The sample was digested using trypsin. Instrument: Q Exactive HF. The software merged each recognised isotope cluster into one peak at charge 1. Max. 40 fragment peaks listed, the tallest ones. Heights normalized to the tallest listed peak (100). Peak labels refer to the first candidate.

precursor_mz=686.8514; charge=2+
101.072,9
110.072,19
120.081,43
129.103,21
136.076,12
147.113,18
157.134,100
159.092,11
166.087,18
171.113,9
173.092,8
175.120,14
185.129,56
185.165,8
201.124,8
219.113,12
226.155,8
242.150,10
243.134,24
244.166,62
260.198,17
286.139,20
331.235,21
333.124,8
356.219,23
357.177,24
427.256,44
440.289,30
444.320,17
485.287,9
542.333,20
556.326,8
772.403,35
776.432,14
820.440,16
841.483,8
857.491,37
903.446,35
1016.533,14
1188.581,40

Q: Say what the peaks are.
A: 129.103 y1-18, 147.113 y1, 157.134 a2, 171.113 LG internal, 185.129 b2, 226.155 y2-18, 242.150 b3, 244.166 y2, 286.139 LGD internal, 333.124 MSN internal, 357.177 b4, 440.289 y4, 772.403 y7, 903.446 y8, 1016.533 y9, 1188.581 y11

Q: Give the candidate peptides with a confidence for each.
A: ALGDLMSNMPVPK
Reliability: 0.99

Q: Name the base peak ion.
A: m/z 157.134 is due to a2, that is, the first 2 residues (AL), charge 1+, minus CO.

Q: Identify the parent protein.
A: DUF4191 domain-containing protein (SRIMR7_30015, A0ABY3Z7V4), residues 207 to 219.